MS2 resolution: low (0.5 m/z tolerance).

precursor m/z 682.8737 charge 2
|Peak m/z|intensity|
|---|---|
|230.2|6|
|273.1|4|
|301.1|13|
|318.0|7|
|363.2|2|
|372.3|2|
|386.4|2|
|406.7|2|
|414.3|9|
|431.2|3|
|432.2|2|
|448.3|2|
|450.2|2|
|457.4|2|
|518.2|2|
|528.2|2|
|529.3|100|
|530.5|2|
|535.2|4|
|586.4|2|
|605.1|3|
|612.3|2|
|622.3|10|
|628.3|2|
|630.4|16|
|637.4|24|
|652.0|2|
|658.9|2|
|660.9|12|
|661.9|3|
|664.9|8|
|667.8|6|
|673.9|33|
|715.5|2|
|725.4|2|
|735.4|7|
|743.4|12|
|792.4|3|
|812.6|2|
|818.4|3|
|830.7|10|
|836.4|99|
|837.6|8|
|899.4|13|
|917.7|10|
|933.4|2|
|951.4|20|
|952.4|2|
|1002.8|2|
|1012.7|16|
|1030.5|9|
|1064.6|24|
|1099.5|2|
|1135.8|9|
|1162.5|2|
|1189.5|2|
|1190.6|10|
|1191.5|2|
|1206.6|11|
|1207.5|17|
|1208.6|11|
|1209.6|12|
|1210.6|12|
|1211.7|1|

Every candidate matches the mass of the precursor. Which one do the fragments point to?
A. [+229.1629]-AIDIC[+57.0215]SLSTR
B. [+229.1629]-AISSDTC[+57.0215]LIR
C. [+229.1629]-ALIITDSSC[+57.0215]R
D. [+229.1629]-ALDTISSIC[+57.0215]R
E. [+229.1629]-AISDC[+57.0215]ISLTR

The answer is D.

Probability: 99%
Ion assignments:
b3	529.3
y7	836.4
precursor-H2O 2+	673.9
y9	1064.6
y8	951.4
b4	630.4
b7-H2O	899.4
b1	301.1
b5	743.4
y5	622.3
b9	1190.6
b2	414.3
b8	1030.5
y7 isotope	837.6
y6	735.4
y2-NH3	318.0
a1	273.1
y4	535.2
y3-NH3	431.2
y7-H2O	818.4
b6-H2O	812.6
y3	448.3
b5-H2O	725.4
b4-H2O	612.3
b9 isotope	1191.5
y8 isotope	952.4
y8-H2O	933.4
y4-NH3	518.2